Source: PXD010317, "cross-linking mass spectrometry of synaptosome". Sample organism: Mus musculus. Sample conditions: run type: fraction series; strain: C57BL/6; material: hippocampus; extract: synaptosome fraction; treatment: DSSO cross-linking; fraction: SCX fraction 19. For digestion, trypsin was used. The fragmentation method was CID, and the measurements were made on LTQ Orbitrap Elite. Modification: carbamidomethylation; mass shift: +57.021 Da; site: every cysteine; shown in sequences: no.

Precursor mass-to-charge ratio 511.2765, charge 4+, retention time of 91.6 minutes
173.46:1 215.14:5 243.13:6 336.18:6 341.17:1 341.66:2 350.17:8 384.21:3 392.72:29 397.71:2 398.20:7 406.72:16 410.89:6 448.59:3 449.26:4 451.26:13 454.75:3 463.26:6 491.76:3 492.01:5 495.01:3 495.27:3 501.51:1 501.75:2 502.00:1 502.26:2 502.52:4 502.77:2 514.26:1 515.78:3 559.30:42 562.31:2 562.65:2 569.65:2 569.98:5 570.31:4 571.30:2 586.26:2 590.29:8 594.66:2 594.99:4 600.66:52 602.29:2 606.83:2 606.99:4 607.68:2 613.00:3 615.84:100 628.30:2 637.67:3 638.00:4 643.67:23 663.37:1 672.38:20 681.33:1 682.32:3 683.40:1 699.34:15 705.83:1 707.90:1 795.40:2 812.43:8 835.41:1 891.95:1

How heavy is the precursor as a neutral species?
The neutral mass is 2041.077 Da, from (m/z − 1.00728) × 4.

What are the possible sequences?
LEDRNALLSEERNELLK [near certain, 99%]

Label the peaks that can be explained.
215.14 → a(2)
243.13 → b(2)
341.17 → b(6)-H2O^2
341.66 → b(6)-NH3^2
350.17 → b(6)^2
397.71 → b(7)-H2O^2
398.20 → b(7)-NH3^2
406.72 → b(7)^2
410.89 → y(10)^3
448.59 → y(11)^3
451.26 → y(7)^2
454.75 → b(8)-NH3^2
463.26 → b(8)^2
514.26 → b(4)
515.78 → y(8)^2
559.30 → y(9)^2
571.30 → b(10)^2
600.66 → y(15)^3
606.83 → y(10)-H2O^2
615.84 → y(10)^2
628.30 → b(5)
643.67 → y(16)^3
663.37 → y(11)-H2O^2
672.38 → y(11)^2
681.33 → b(6)-H2O
682.32 → b(6)-NH3
699.34 → b(6)
707.90 → y(12)^2
795.40 → b(7)-NH3
812.43 → b(7)
835.41 → b(14)^2
891.95 → b(15)^2

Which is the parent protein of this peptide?
Janus kinase and microtubule-interacting protein 3 (Jakmip3, Q5DTN8), residues 309 to 325.

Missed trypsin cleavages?
2 skipped, after R4 and R12.

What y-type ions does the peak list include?
y7, y8, y9, y10, y11, y12, y15 and y16.